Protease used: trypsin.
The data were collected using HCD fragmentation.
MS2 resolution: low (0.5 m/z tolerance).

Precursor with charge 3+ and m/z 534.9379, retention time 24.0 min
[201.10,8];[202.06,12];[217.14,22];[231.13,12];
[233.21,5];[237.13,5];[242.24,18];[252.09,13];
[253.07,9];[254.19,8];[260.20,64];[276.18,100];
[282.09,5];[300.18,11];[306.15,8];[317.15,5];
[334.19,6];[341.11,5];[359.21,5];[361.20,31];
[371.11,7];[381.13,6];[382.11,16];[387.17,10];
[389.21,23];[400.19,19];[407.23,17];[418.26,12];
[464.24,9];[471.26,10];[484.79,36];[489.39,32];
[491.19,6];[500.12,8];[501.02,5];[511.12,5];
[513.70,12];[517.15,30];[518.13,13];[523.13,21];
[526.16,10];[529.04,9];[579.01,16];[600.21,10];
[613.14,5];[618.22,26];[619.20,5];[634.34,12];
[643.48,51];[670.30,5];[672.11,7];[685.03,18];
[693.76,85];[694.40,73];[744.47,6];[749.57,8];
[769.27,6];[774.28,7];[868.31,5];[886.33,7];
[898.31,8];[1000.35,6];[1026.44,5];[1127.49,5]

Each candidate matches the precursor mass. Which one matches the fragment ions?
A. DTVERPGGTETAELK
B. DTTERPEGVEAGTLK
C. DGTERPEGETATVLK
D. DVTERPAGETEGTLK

B fits best. Count of matched b and y ions: 7 for A, 16 for B, 8 for C and 9 for D.

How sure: very strong, 99%
Peak annotations:
* 260.20 = y2
* 361.20 = y3
* 418.26 = y4
* 489.39 = y5
* 618.22 = y6
* 359.21 = y7(2+)
* 774.28 = y8
* 1000.35 = y10
* 579.01 = y11(2+)
* 643.48 = y12(2+)
* 693.76 = y13(2+)
* 744.47 = y14(2+)
* 217.14 = b2
* 886.33 = b8
* 242.24 = y2-H2O
* 400.19 = y4-H2O
* 471.26 = y5-H2O
* 634.34 = y12-H2O(2+)
* 685.03 = y13-H2O(2+)
* 300.18 = b3-H2O
* 868.31 = b8-H2O
* 529.04 = precursor-H2O(3+)
* 619.20 = y6+i